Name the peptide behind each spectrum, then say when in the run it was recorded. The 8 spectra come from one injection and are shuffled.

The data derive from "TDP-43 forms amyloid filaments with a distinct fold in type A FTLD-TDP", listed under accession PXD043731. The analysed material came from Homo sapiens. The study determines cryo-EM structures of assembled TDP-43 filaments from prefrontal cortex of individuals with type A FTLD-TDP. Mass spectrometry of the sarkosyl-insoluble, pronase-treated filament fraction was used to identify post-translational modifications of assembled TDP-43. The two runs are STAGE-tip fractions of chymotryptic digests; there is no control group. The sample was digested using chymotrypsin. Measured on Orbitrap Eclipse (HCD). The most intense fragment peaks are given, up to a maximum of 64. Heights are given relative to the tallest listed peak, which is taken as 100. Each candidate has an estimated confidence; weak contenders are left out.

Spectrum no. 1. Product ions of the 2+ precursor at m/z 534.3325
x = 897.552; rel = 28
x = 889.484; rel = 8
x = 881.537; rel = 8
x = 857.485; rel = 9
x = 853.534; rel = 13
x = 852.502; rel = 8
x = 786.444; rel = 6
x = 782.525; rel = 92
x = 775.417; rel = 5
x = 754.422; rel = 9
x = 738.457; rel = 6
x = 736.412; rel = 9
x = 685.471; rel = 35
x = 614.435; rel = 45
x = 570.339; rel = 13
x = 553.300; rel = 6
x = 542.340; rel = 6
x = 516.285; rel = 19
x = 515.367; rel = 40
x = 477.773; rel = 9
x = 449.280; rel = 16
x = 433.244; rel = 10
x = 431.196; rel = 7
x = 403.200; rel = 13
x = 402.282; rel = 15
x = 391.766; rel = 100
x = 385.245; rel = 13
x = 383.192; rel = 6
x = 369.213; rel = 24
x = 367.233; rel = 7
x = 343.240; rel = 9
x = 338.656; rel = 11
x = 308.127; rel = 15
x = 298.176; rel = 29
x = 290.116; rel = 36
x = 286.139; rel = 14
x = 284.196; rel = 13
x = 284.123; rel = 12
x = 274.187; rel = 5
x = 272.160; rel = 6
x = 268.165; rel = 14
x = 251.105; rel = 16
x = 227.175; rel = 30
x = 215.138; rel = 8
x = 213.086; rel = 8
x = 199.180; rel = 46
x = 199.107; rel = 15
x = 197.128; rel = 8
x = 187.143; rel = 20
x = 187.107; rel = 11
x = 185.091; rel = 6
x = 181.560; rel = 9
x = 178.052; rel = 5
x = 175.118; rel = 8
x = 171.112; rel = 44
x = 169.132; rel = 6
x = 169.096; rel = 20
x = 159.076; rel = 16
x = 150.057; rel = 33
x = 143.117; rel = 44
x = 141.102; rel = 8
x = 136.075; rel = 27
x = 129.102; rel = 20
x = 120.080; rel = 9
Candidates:
1. GLDPAVIKVR | 99%
Annotation:
  141.102 int. PA-CO
  143.117 a2
  169.096 int. PA
  171.112 b2
  175.118 y1
  185.091 int. DP-CO
  213.086 int. DP
  268.165 int. PAV
  274.187 y2
  284.123 int. DPA
  284.196 int. AVI
  286.139 b3
  343.240 y6 2+
  383.192 b4
  391.766 y7 2+
  402.282 y3
  449.280 y8 2+
  515.367 y4
  553.300 b6
  614.435 y5
  685.471 y6
  782.525 y7
  897.552 y8
Eluted at 47.4 min

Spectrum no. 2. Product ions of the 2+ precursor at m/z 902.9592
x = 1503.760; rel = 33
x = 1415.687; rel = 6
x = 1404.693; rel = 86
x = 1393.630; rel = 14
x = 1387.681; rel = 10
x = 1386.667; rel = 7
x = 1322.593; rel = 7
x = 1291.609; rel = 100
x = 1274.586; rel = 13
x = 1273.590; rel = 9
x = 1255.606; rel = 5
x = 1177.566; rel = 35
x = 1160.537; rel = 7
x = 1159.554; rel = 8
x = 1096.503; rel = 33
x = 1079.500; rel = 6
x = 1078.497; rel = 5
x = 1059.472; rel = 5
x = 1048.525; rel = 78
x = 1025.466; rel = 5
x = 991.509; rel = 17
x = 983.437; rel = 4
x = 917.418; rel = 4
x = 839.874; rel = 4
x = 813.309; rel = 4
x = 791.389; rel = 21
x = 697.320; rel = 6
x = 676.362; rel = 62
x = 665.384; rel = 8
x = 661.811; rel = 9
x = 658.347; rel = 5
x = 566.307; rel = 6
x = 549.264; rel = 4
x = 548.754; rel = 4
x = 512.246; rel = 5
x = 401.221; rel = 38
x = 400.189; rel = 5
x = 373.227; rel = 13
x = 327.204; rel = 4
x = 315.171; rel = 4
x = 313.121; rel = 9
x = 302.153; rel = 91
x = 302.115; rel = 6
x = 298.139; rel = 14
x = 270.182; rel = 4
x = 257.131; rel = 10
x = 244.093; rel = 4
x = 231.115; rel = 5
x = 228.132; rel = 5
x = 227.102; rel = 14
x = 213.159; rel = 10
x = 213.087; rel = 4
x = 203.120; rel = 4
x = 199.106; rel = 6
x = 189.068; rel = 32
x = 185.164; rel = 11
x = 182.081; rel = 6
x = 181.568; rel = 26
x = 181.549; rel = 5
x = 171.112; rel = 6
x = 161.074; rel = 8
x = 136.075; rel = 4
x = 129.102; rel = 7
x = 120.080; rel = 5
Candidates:
1. GMIVINEGSLDGTRETL | 99%
Annotation:
  161.074 a2
  185.164 int. IV-CO
  189.068 b2
  213.159 int. IV
  228.132 int. IN
  244.093 int. NE
  302.153 b3
  327.204 int. VIN
  373.227 a4
  401.221 b4
  658.347 y6-H2O
  676.362 y6
  791.389 y7
  991.509 y9
  1048.525 y10
  1159.554 y11-H2O
  1160.537 y11-NH3
  1177.566 y11
  1273.590 y12-H2O
  1274.586 y12-NH3
  1291.609 y12
  1404.693 y13
  1503.760 y14
Eluted at 85.6 min

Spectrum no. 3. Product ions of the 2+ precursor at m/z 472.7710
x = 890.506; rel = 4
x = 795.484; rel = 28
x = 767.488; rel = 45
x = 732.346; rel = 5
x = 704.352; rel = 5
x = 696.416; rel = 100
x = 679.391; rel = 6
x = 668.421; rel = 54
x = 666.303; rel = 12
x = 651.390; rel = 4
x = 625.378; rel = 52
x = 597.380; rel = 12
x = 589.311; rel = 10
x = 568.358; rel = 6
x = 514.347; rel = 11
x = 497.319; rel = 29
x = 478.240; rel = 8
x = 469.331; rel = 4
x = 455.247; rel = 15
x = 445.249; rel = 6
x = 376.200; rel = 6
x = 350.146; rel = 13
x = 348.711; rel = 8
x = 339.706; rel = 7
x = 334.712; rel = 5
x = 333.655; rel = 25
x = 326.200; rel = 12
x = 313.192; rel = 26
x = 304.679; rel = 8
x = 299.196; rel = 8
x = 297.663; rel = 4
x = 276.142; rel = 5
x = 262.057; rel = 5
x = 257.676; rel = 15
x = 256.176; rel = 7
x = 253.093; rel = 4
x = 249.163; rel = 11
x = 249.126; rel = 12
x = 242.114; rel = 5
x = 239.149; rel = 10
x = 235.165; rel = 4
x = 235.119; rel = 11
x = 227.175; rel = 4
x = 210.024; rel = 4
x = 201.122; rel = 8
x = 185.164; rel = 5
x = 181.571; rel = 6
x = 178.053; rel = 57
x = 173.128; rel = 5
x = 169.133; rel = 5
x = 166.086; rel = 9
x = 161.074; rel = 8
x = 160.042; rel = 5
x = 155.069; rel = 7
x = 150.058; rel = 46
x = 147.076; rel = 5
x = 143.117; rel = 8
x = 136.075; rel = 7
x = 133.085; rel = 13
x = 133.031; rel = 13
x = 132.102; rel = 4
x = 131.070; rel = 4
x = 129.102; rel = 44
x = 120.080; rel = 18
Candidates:
1. VRLQQAVM | 99%
Annotation:
  150.058 y1
  239.149 b2-NH3
  249.126 y2
  249.163 b4 2+
  256.176 b2
  304.679 b5-NH3 2+
  313.192 b5 2+
  339.706 b6-H2O 2+
  348.711 b6 2+
  497.319 b4
  597.380 a5
  625.378 b5
  668.421 a6
  679.391 b6-NH3
  696.416 b6
  767.488 a7
  795.484 b7
Eluted at 40.2 min

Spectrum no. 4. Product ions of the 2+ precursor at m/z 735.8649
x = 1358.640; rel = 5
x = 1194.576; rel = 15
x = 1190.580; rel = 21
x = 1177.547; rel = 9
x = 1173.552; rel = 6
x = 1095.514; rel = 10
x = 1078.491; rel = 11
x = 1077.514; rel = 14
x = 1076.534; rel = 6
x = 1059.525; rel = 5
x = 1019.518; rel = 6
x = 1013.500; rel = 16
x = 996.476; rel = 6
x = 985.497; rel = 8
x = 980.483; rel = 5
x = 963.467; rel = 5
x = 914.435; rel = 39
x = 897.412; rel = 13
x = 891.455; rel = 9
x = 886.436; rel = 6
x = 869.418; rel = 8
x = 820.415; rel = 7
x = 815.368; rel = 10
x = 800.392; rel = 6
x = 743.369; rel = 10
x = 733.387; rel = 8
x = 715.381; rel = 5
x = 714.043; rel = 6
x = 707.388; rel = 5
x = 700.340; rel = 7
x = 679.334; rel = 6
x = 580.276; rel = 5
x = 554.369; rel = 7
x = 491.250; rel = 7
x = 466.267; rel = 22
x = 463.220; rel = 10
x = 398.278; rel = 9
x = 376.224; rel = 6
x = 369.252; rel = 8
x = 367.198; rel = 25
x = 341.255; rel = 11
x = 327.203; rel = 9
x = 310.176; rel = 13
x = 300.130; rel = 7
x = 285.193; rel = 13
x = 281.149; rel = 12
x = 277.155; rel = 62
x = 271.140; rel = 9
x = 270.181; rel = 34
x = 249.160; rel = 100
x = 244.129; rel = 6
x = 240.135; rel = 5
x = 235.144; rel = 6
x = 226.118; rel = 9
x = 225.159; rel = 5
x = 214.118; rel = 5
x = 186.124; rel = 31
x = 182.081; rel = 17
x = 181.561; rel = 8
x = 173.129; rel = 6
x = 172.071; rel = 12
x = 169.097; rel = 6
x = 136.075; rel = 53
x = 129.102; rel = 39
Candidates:
1. IYVDKNSAQGNVY | 99%
Annotation:
  136.075 Y immonium
  172.071 int. GN
  182.081 y1
  186.124 int. NV-CO
  214.118 int. NV
  244.129 int. DK
  249.160 a2
  271.140 int. GNV
  277.155 b2
  281.149 y2
  300.130 int. QGN
  367.198 b6 2+
  376.224 b3
  491.250 b4
  580.276 y5
  715.381 b6-H2O
  733.387 b6
  820.415 b7
  891.455 b8
  980.483 y9
  1019.518 b9
  1076.534 b10
  1078.491 y10-NH3
  1095.514 y10
  1173.552 b11-NH3
  1177.547 y11-NH3
  1190.580 b11
  1194.576 y11
Eluted at 36.2 min

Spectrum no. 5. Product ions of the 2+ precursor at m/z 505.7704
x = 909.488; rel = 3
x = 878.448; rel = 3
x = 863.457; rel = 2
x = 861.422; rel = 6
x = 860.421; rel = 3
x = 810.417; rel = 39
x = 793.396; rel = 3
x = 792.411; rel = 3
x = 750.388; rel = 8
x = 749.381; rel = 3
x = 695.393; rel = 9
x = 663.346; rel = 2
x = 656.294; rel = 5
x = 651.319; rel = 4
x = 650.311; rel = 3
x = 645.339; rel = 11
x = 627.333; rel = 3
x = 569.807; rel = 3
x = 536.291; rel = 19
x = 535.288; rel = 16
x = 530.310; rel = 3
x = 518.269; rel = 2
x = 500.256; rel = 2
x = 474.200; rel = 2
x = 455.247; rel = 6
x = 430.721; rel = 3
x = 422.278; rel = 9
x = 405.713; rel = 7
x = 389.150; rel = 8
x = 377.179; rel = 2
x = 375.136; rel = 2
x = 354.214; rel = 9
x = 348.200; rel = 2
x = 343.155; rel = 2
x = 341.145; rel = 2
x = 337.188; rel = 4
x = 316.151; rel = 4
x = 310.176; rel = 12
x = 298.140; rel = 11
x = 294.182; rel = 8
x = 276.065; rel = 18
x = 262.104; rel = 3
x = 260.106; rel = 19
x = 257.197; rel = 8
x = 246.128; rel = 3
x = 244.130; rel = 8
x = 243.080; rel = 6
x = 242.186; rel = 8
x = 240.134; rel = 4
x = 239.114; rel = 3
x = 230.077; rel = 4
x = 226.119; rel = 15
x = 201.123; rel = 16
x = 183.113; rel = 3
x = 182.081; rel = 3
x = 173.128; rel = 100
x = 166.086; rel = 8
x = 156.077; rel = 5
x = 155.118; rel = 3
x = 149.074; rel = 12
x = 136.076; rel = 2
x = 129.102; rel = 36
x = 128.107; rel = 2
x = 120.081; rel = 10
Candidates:
1. TVDC(cam)LKKF | 99%
Annotation:
  120.081 F immonium
  166.086 y1
  173.128 a2
  183.113 b2-H2O
  201.123 b2
  242.186 int. LK
  257.197 int. KK
  276.065 int. DC(cam)
  294.182 y2
  298.140 b3-H2O
  316.151 b3
  348.200 y5 2+
  375.136 int. VDC(cam)
  389.150 int. DC(cam)L
  405.713 y6 2+
  422.278 y3
  455.247 y7 2+
  530.310 int. C(cam)LKK
  695.393 y5
  792.411 y6-H2O
  793.396 y6-NH3
  810.417 y6
  909.488 y7
Eluted at 31.5 min

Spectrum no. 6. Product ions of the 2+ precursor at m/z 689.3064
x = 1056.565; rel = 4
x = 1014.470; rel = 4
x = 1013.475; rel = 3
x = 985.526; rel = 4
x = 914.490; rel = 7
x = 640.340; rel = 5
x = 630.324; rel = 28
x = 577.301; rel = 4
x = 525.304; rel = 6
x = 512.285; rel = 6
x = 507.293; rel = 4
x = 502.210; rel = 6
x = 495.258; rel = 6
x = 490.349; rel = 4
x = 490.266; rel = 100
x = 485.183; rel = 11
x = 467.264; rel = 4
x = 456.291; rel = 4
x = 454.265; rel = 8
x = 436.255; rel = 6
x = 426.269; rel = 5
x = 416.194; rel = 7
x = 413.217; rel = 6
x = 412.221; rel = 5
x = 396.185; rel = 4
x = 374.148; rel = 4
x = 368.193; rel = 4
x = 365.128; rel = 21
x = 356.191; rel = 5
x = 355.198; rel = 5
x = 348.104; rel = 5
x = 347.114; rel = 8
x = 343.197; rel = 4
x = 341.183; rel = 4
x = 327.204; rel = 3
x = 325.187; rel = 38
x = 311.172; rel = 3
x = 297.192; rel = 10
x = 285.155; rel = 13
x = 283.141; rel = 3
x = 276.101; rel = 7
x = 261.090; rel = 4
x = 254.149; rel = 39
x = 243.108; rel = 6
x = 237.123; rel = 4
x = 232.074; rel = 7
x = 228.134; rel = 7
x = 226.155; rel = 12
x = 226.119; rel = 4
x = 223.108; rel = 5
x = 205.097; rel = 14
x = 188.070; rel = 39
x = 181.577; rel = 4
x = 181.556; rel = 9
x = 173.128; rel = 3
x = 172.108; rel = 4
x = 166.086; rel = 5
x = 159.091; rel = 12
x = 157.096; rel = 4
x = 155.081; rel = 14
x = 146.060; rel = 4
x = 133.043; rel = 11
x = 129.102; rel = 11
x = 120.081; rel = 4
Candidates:
1. VGQAGVQMGNAC(cam)W | 99%
Annotation:
  129.102 a2
  133.043 C(cam) immonium
  157.096 b2
  159.091 W immonium
  205.097 y1
  285.155 b3
  347.114 y2-H2O
  356.191 b4
  365.128 y2
  396.185 b5-NH3
  413.217 b5
  495.258 b6-NH3
  512.285 b6
  640.340 b7
  1013.475 b11
  1014.470 b11 iso1
Eluted at 65.7 min

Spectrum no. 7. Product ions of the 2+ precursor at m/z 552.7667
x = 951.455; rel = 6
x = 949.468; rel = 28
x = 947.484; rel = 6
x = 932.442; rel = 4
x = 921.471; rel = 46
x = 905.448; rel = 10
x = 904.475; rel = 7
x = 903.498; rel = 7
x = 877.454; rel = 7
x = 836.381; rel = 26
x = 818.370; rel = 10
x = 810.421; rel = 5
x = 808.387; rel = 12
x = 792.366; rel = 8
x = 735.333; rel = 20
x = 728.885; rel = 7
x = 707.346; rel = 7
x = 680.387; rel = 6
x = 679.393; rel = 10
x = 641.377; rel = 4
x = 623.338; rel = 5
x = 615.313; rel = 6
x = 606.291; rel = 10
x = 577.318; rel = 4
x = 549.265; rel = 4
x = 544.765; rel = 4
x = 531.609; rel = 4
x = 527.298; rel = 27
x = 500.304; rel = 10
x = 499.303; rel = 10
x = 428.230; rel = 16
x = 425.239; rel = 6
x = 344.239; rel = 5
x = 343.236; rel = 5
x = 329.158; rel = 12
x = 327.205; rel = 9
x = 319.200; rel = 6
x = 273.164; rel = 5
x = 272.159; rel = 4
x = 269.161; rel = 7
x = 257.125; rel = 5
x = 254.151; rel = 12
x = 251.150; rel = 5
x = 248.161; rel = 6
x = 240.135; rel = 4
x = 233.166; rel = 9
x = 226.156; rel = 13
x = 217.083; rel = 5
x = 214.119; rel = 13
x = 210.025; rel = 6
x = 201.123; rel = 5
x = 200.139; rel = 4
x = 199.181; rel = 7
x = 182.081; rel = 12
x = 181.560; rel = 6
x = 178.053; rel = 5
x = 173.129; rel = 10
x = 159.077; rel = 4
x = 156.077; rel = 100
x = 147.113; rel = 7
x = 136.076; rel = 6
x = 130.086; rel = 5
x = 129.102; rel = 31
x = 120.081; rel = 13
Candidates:
1. RNMFGETLH | 99%
Annotation:
  120.081 F immonium
  156.077 y1
  269.161 y2
  549.265 b4
  606.291 b5
  735.333 b6
  808.387 a7
  818.370 b7-H2O
  836.381 b7
  921.471 a8
  932.442 b8-NH3
  949.468 b8
Eluted at 37.3 min

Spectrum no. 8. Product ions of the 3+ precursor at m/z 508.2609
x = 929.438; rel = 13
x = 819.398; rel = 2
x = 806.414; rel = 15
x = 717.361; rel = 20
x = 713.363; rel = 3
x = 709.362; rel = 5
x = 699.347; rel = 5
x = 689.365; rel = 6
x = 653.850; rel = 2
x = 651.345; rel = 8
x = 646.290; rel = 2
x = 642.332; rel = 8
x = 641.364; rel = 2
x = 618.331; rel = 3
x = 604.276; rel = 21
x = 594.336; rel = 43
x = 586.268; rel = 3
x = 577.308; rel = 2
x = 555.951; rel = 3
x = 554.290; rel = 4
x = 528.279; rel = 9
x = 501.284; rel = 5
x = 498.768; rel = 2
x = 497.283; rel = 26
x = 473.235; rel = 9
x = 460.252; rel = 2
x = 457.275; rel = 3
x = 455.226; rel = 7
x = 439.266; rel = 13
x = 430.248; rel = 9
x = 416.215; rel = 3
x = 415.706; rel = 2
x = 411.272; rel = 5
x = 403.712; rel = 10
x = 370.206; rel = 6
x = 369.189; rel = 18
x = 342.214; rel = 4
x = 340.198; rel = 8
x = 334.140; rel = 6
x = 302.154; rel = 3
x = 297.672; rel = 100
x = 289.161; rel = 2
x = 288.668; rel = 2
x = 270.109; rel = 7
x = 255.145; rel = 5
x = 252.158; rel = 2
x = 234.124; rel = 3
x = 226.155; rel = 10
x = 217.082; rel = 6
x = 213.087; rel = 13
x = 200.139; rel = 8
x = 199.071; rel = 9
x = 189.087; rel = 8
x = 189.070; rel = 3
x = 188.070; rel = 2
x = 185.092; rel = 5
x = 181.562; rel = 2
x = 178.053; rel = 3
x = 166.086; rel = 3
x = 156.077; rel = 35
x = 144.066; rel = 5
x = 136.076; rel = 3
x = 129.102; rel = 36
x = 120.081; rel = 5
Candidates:
1. DTAKGMLPDPKNVH | 99%
Annotation:
  156.077 y1
  185.092 int. PD-CO
  189.070 int. GM
  189.087 a2
  199.071 b2-H2O
  200.139 int. AK
  213.087 int. PD
  217.082 b2
  226.155 int. PK
  255.145 y2
  270.109 b3-H2O
  289.161 y5-NH3 2+
  297.672 y5 2+
  302.154 int. GML
  340.198 int. PKN
  342.214 int. KNV
  369.189 y3
  403.712 y7 2+
  416.215 b4
  430.248 int. KGML
  439.266 int. PKNV
  455.226 b5-H2O
  460.252 y8 2+
  473.235 b5
  497.283 y4
  554.290 y10 2+
  577.308 y5-NH3
  586.268 b6-H2O
  594.336 y5
  604.276 b6
  618.331 y11 2+
  651.345 int. PDPKNV
  653.850 y12 2+
  689.365 a7
  699.347 b7-H2O
  709.362 y6
  717.361 b7
  806.414 y7
  929.438 b9
Eluted at 33.0 min